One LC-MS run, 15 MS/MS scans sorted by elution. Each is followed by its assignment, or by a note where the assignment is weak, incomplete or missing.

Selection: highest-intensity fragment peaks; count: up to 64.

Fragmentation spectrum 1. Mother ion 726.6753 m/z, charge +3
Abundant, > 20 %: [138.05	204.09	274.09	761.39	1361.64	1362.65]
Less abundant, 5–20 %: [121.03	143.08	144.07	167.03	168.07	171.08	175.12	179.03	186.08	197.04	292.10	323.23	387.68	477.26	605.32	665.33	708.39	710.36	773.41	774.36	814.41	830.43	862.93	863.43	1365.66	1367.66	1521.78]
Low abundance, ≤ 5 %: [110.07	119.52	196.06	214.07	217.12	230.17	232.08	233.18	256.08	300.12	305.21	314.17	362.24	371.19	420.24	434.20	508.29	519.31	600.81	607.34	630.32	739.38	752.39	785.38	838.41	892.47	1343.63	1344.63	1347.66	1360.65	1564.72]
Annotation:
175.12 → y1
434.20 → y4
630.32 → y6
814.41 → y8
362.24 → b1
607.34 → b4
708.39 → b5
892.47 → b7
1347.66 → b12
138.05 → HexNAc fragment oxonium
144.07 → HexNAc fragment oxonium
168.07 → HexNAc-2H2O oxonium
186.08 → HexNAc-H2O oxonium
204.09 → HexNAc oxonium
274.09 → NeuAc-H2O oxonium
292.10 → NeuAc oxonium
761.39 → Y0(2+)
862.93 → Y1(2+)
1521.78 → Y0
371.19 → int. SPVS
305.21 → whole tag
863.43 → Y1(2+) isotope
Match: (tmtpro)-GSGTTPSPVSGDR with O-linked sugar of composition HexNAc1Hex1NeuAc1 (+656.228 Da); the site is not settled
Reliability: strong
Measured neutral mass: 2177.004 Da

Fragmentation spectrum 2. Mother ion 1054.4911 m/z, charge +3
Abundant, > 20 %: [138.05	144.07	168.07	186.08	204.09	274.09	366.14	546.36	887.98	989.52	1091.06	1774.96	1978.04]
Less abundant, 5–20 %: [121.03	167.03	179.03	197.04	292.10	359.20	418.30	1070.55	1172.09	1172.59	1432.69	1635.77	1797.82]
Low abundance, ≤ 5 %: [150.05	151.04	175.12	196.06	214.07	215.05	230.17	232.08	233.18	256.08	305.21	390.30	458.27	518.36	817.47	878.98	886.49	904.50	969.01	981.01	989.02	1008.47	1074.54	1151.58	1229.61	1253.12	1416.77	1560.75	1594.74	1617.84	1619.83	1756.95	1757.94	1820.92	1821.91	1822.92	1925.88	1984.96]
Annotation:
175.12 → y1
359.20 → y3
458.27 → y4
1229.61 → y12
418.30 → b1
546.36 → b2
817.47 → b5
904.50 → b6
1416.77 → b11
886.49 → b6-H2O
390.30 → a1
518.36 → a2
138.05 → HexNAc fragment oxonium
144.07 → HexNAc fragment oxonium
168.07 → HexNAc-2H2O oxonium
186.08 → HexNAc-H2O oxonium
204.09 → HexNAc oxonium
274.09 → NeuAc-H2O oxonium
292.10 → NeuAc oxonium
366.14 → HexHexNAc oxonium
887.98 → Y0(2+)
989.52 → Y1(2+)
1774.96 → Y0
1978.04 → Y1
305.21 → whole tag
Match: (tmtpro)-LQPSSSPQSTVPSR plus O-linked sugar of composition HexNAc3Hex3NeuAc1 (+1386.492 Da), site not determined
Reliability: strong
Measured neutral mass: 3160.451 Da

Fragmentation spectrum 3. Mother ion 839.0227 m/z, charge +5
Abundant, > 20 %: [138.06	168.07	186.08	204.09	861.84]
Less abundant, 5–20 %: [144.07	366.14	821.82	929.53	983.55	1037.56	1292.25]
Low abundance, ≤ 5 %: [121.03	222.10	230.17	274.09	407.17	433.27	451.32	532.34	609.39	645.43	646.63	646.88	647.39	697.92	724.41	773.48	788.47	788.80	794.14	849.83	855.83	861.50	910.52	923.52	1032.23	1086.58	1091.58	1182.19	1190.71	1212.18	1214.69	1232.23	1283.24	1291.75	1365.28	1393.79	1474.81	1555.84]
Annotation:
451.32 → y1
609.39 → y3
724.41 → y4
647.39 → y6(2+)
697.92 → y7(2+)
433.27 → b1
532.34 → b2
645.43 → b3
773.48 → b4
138.06 → HexNAc fragment oxonium
144.07 → HexNAc fragment oxonium
168.07 → HexNAc-2H2O oxonium
186.08 → HexNAc-H2O oxonium
204.09 → HexNAc oxonium
366.14 → HexHexNAc oxonium
646.63 → Y1(4+)
794.14 → Y0(3+)
861.84 → Y1(3+)
910.52 → Y1+Fuc(3+)
929.53 → Y2(3+)
983.55 → Y3(3+)
1037.56 → Y4(3+)
1091.58 → Y5(3+)
1190.71 → Y0(2+)
1292.25 → Y1(2+)
1365.28 → Y1+Fuc(2+)
1393.79 → Y2(2+)
1474.81 → Y3(2+)
1555.84 → Y4(2+)
646.88 → Y1(4+) isotope
Match: (tmtpro)-QVIQN(HexNAc5Hex4Fuc1)VTHK(tmtpro)DSAK(tmtpro) picked at isotope +1
Reliability: strong
Modified residues: a TMTpro tag on the N-terminus, an N-glycan of composition HexNAc5Hex4Fuc1 on N5, a TMTpro tag on K9 and a TMTpro tag on K13; Measured neutral mass: 4190.077 Da (M+1 peak); Order not shown by the fragments: N5-V6, H8-K9, S11-A12

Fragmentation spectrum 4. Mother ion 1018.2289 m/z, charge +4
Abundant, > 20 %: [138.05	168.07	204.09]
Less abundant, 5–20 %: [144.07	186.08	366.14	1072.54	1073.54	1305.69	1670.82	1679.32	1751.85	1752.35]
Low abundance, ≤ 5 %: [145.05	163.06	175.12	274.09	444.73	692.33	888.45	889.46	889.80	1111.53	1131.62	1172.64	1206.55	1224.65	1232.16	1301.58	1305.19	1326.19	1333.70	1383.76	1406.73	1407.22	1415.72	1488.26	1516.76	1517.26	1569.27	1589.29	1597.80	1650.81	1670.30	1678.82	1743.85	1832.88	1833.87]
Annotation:
175.12 → y1
692.33 → y7
888.45 → y9
444.73 → y9(2+)
1072.54 → y11
138.05 → HexNAc fragment oxonium
144.07 → HexNAc fragment oxonium
168.07 → HexNAc-2H2O oxonium
186.08 → HexNAc-H2O oxonium
204.09 → HexNAc oxonium
366.14 → HexHexNAc oxonium
1232.16 → Y1(2+)
1305.19 → Y1+Fuc(2+)
1333.70 → Y2(2+)
1406.73 → Y2+Fuc(2+)
1073.54 → y11 isotope
Match: (tmtpro)-RAN(HexNAc5Hex4Fuc1)TSALAVPSPVSNSASAR
Reliability: strong
Modified residues: a TMTpro tag on the N-terminus and an N-glycan of composition HexNAc5Hex4Fuc1 on N3; Measured neutral mass: 4068.886 Da; Order not shown by the fragments: R1-V9, P10-S11, P12-V13, S14-A19

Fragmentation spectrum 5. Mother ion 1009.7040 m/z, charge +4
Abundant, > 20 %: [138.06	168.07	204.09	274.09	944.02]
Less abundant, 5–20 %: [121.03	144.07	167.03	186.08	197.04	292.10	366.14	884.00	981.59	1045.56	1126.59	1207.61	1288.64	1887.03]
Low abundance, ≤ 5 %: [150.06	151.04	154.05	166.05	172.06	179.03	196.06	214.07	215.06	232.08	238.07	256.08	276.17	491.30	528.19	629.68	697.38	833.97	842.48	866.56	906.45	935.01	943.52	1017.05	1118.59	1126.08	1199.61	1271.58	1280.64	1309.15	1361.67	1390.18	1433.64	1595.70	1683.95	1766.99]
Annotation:
276.17 → y2
866.56 → b2
981.59 → b3
491.30 → b3(2+)
138.06 → HexNAc fragment oxonium
144.07 → HexNAc fragment oxonium
168.07 → HexNAc-2H2O oxonium
186.08 → HexNAc-H2O oxonium
204.09 → HexNAc oxonium
274.09 → NeuAc-H2O oxonium
292.10 → NeuAc oxonium
366.14 → HexHexNAc oxonium
528.19 → Hex2HexNAc oxonium
629.68 → Y1(3+)
697.38 → Y2(3+)
842.48 → Y0(2+)
944.02 → Y1(2+)
1017.05 → Y1+Fuc(2+)
1045.56 → Y2(2+)
1118.59 → Y2+Fuc(2+)
1126.59 → Y3(2+)
1207.61 → Y4(2+)
1288.64 → Y5(2+)
1683.95 → Y0
1887.03 → Y1
Match: (tmtpro)-K(tmtpro)EDALN(HexNAc4Hex5Fuc1NeuAc2)ETR picked at isotope +1
Reliability: strong
Modified residues: a TMTpro tag on the N-terminus, a TMTpro tag on K1 and an N-glycan of composition HexNAc4Hex5Fuc1NeuAc2 on N6; Measured neutral mass: 4034.787 Da (M+1 peak); Order not shown by the fragments: K1-E2, A4-E7, T8-R9

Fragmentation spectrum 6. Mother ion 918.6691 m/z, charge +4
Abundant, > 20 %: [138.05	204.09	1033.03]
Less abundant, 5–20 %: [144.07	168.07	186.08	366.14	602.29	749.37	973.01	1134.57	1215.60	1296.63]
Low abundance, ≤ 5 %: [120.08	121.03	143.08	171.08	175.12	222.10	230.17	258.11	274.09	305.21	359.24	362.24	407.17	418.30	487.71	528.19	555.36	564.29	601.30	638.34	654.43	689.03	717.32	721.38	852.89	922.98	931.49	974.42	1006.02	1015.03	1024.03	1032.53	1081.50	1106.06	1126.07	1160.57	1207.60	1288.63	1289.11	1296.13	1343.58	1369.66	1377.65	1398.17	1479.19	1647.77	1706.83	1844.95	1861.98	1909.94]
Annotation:
175.12 → y1
359.24 → y3
418.30 → b1
555.36 → b2
654.43 → b3
138.05 → HexNAc fragment oxonium
144.07 → HexNAc fragment oxonium
168.07 → HexNAc-2H2O oxonium
186.08 → HexNAc-H2O oxonium
204.09 → HexNAc oxonium
366.14 → HexHexNAc oxonium
528.19 → Hex2HexNAc oxonium
689.03 → Y1(3+)
931.49 → Y0(2+)
1033.03 → Y1(2+)
1106.06 → Y1+Fuc(2+)
1134.57 → Y2(2+)
1207.60 → Y2+Fuc(2+)
1215.60 → Y3(2+)
1296.63 → Y4(2+)
1377.65 → Y5(2+)
1861.98 → Y0
305.21 → whole tag
Match: (tmtpro)-LHVGNYN(HexNAc5Hex4Fuc1)GTAGDALR
Reliability: strong
Modified residues: a TMTpro tag on the N-terminus and an N-glycan of composition HexNAc5Hex4Fuc1 on N7; Measured neutral mass: 3670.647 Da; Order not shown by the fragments: G4-D12, A13-L14

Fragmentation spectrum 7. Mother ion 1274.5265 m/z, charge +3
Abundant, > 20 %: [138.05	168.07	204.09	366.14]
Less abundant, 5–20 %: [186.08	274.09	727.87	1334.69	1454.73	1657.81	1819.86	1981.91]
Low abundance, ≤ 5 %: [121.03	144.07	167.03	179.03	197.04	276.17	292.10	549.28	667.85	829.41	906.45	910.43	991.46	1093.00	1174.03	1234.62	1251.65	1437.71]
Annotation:
276.17 → y2
549.28 → b2
138.05 → HexNAc fragment oxonium
144.07 → HexNAc fragment oxonium
168.07 → HexNAc-2H2O oxonium
186.08 → HexNAc-H2O oxonium
204.09 → HexNAc oxonium
274.09 → NeuAc-H2O oxonium
292.10 → NeuAc oxonium
366.14 → HexHexNAc oxonium
727.87 → Y1(2+)
829.41 → Y2(2+)
910.43 → Y3(2+)
991.46 → Y4(2+)
1251.65 → Y0
1454.73 → Y1
1657.81 → Y2
1819.86 → Y3
1981.91 → Y4
Match: (tmtpro)-EDALN(HexNAc5Hex6NeuAc2)ETR
Reliability: strong
Modified residues: a TMTpro tag on the N-terminus and an N-glycan of composition HexNAc5Hex6NeuAc2 on N5; Measured neutral mass: 3820.558 Da; Order not shown by the fragments: E1-D2, A3-E6, T7-R8

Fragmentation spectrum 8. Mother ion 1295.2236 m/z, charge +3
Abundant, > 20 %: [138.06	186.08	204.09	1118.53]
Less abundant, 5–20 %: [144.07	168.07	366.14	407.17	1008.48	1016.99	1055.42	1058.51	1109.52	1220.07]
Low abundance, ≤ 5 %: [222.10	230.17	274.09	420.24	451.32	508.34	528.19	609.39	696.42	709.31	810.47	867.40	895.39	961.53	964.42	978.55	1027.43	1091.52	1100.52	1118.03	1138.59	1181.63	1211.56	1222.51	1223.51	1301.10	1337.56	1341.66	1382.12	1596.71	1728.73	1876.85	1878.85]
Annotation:
451.32 → y1
508.34 → y2
609.39 → y3
696.42 → y4
810.47 → y5
978.55 → y7
1138.59 → y8
420.24 → b1
709.31 → b3
895.39 → b4
1055.42 → b5
1223.51 → b7
1337.56 → b8
961.53 → y7-NH3
1596.71 → y11-NH3
867.40 → a4
1027.43 → a5
138.06 → HexNAc fragment oxonium
144.07 → HexNAc fragment oxonium
168.07 → HexNAc-2H2O oxonium
186.08 → HexNAc-H2O oxonium
204.09 → HexNAc oxonium
366.14 → HexHexNAc oxonium
528.19 → Hex2HexNAc oxonium
1016.99 → Y0(2+)
1118.53 → Y1(2+)
1220.07 → Y2(2+)
1301.10 → Y3(2+)
1382.12 → Y4(2+)
Match: (tmtpro)-DEC(cam)WC(cam)PANSTGK(tmtpro), glycosylated (about 1851 Da of glycan, composition uncertain)
Reliability: strong
Measured neutral mass: 3882.649 Da

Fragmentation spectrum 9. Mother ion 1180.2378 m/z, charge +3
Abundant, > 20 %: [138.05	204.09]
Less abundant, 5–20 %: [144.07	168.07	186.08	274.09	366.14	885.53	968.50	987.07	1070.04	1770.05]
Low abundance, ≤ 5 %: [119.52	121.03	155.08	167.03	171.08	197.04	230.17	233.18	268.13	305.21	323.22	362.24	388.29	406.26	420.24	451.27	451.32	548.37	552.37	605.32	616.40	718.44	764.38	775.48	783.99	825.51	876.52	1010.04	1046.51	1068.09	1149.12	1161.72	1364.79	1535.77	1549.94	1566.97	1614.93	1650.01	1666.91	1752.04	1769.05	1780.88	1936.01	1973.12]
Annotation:
451.32 → y1
552.37 → y2
1161.72 → y8
406.26 → b1
616.40 → b3
138.05 → HexNAc fragment oxonium
144.07 → HexNAc fragment oxonium
168.07 → HexNAc-2H2O oxonium
186.08 → HexNAc-H2O oxonium
204.09 → HexNAc oxonium
366.14 → HexHexNAc oxonium
783.99 → Y0(2+)
885.53 → Y1(2+)
987.07 → Y2(2+)
1068.09 → Y3(2+)
1149.12 → Y4(2+)
1566.97 → Y0
1770.05 → Y1
1973.12 → Y2
305.21 → whole tag
Match: (tmtpro)-TPLTANITK(tmtpro) with an N-glycan of about 1972 Da, composition not settled
Reliability: strong
Measured neutral mass: 3537.692 Da

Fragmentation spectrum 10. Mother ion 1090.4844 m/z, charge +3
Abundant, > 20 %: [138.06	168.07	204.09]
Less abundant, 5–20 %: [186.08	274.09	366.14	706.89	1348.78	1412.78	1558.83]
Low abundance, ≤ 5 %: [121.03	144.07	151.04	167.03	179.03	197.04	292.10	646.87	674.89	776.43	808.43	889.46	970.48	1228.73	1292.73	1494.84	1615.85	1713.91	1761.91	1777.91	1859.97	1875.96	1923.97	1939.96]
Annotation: -
Match: none found
Measured neutral mass: 3268.431 Da

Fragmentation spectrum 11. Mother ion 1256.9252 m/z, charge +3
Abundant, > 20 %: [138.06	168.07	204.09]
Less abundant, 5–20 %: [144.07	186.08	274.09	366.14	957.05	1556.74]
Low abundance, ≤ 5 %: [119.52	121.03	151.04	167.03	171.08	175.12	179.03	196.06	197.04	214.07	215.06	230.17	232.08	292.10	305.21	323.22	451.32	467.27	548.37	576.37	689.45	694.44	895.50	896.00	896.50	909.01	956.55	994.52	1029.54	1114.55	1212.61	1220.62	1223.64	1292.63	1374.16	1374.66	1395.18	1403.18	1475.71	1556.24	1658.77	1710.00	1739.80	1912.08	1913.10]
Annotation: -
Match: unknown
Measured neutral mass: 3767.754 Da

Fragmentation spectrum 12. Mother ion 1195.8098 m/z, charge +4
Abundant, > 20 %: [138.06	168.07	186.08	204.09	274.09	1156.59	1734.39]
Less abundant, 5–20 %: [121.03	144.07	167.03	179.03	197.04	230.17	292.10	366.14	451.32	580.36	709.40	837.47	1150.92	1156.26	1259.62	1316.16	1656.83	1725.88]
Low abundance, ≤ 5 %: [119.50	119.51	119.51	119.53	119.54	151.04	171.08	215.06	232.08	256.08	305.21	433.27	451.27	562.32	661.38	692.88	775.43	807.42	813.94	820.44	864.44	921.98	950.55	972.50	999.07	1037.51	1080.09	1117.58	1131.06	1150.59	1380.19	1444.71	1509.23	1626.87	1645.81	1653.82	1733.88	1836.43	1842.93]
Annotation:
451.32 → y1
580.36 → y2
709.40 → y3
837.47 → y4
950.55 → y5
433.27 → b1
562.32 → b2
661.38 → b3
775.43 → b4
692.88 → b9(2+)
1626.87 → b11
813.94 → b11(2+)
921.98 → b13(2+)
972.50 → b14(2+)
1131.06 → b17(2+)
1259.62 → b19(2+)
1316.16 → b20(2+)
1380.19 → b21(2+)
1444.71 → b22(2+)
1509.23 → b23(2+)
820.44 → y4-NH3
138.06 → HexNAc fragment oxonium
144.07 → HexNAc fragment oxonium
168.07 → HexNAc-2H2O oxonium
186.08 → HexNAc-H2O oxonium
204.09 → HexNAc oxonium
274.09 → NeuAc-H2O oxonium
292.10 → NeuAc oxonium
366.14 → HexHexNAc oxonium
1156.59 → Y0(3+)
1734.39 → Y0(2+)
305.21 → whole tag
Match: (tmtpro)-QEVNPVRQEIESETTSEEQIQEEK(tmtpro) with O-linked sugar of composition HexNAc2Hex2NeuAc2 (+1312.455 Da); the site is not settled
Reliability: strong
Measured neutral mass: 4779.210 Da

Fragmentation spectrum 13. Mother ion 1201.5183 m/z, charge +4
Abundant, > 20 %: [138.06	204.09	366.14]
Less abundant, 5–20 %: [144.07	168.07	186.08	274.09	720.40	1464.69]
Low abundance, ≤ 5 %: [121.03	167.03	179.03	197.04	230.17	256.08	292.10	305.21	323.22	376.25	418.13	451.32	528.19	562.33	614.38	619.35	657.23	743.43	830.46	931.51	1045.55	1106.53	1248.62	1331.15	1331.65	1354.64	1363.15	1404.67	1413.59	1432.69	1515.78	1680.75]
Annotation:
451.32 → y1
614.38 → y2
743.43 → y3
830.46 → y4
931.51 → y5
1045.55 → y6
376.25 → b1
562.33 → b2
619.35 → b3
720.40 → b4
1106.53 → b7
1413.59 → b9
1680.75 → b12
138.06 → HexNAc fragment oxonium
144.07 → HexNAc fragment oxonium
168.07 → HexNAc-2H2O oxonium
186.08 → HexNAc-H2O oxonium
204.09 → HexNAc oxonium
274.09 → NeuAc-H2O oxonium
292.10 → NeuAc oxonium
366.14 → HexHexNAc oxonium
528.19 → Hex2HexNAc oxonium
657.23 → HexHexNAcNeuAc oxonium
1363.15 → Y0(2+)
1464.69 → Y1(2+)
305.21 → whole tag
Match: (tmtpro)-AWGTPC(cam)EM(ox)C(cam)PAVN(HexNAc4Hex6NeuAc1)TSEYK(tmtpro) picked at isotope +2
Reliability: strong
Modified residues: a TMTpro tag on the N-terminus, carbamidomethylation on C6, oxidation on M8, carbamidomethylation on C9, an N-glycan of composition HexNAc4Hex6NeuAc1 on N13 and a TMTpro tag on K18; Measured neutral mass: 4802.044 Da (M+2 peak); Order not shown by the fragments: P5-E7, M8-C9, P10-V12

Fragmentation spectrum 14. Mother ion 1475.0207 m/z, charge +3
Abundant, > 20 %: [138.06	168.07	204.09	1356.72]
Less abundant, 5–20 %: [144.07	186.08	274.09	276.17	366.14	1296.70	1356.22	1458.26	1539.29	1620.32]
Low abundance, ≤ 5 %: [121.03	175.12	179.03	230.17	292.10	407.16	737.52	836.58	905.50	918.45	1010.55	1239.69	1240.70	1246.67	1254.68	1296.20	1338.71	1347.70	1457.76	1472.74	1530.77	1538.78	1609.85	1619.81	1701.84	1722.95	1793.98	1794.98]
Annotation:
175.12 → y1
276.17 → y2
737.52 → b1
836.58 → b2
1239.69 → b5
1609.85 → b8
1722.95 → b9
1793.98 → b10
138.06 → HexNAc fragment oxonium
144.07 → HexNAc fragment oxonium
168.07 → HexNAc-2H2O oxonium
186.08 → HexNAc-H2O oxonium
204.09 → HexNAc oxonium
274.09 → NeuAc-H2O oxonium
292.10 → NeuAc oxonium
366.14 → HexHexNAc oxonium
1254.68 → Y0(2+)
1356.22 → Y1(2+)
1457.76 → Y2(2+)
1538.78 → Y3(2+)
1619.81 → Y4(2+)
1240.70 → b5 isotope
1356.72 → Y1(2+) isotope
1458.26 → Y2(2+) isotope
1539.29 → Y3(2+) isotope
1620.32 → Y4(2+) isotope
1794.98 → b10 isotope
Match: (tmtpro)-K(tmtpro)VC(cam)QDC(cam)PLLAPLN(HexNAc4Hex5NeuAc1)DTR picked at isotope +1
Reliability: strong
Modified residues: a TMTpro tag on the N-terminus, a TMTpro tag on K1, carbamidomethylation on C3, carbamidomethylation on C6 and an N-glycan of composition HexNAc4Hex5NeuAc1 on N13; Measured neutral mass: 4422.040 Da (M+1 peak); Order not shown by the fragments: C3-D5, C6-L8, P11-D14

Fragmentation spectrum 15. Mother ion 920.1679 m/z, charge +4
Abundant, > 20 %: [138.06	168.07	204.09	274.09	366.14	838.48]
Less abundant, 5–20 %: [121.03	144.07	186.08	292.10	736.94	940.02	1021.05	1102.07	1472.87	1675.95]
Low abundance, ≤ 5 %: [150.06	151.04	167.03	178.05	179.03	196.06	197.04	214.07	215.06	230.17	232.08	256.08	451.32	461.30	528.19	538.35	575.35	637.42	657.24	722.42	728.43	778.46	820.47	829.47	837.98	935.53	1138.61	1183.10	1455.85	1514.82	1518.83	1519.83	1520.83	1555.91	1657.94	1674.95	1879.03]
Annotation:
451.32 → y1
538.35 → y2
637.42 → y3
461.30 → b2
575.35 → b3
722.42 → b4
935.53 → b6
138.06 → HexNAc fragment oxonium
144.07 → HexNAc fragment oxonium
168.07 → HexNAc-2H2O oxonium
186.08 → HexNAc-H2O oxonium
204.09 → HexNAc oxonium
274.09 → NeuAc-H2O oxonium
292.10 → NeuAc oxonium
366.14 → HexHexNAc oxonium
528.19 → Hex2HexNAc oxonium
657.24 → HexHexNAcNeuAc oxonium
736.94 → Y0(2+)
838.48 → Y1(2+)
940.02 → Y2(2+)
1021.05 → Y3(2+)
1102.07 → Y4(2+)
1183.10 → Y5(2+)
1472.87 → Y0
1675.95 → Y1
1879.03 → Y2
Match: (tmtpro)-GVNFN(HexNAc4Hex5NeuAc2)VSK(tmtpro)
Reliability: strong
Modified residues: a TMTpro tag on the N-terminus, an N-glycan of composition HexNAc4Hex5NeuAc2 on N5 and a TMTpro tag on K8; Measured neutral mass: 3676.642 Da; Order not shown by the fragments: G1-V2

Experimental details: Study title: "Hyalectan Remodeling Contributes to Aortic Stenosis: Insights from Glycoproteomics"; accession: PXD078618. The sample was sourced from Homo sapiens. Experimental condition: material: aortic valve leaflet; extract: guanidine HCl extract, glycopeptide enriched (HILIC-Z); multiplexed groups: control valve, noncalcified and calcified regions of diseased valve, pooled reference. The proteins were cleaved with trypsin. The instrument was Orbitrap Ascend, and the fragmentation method was HCD.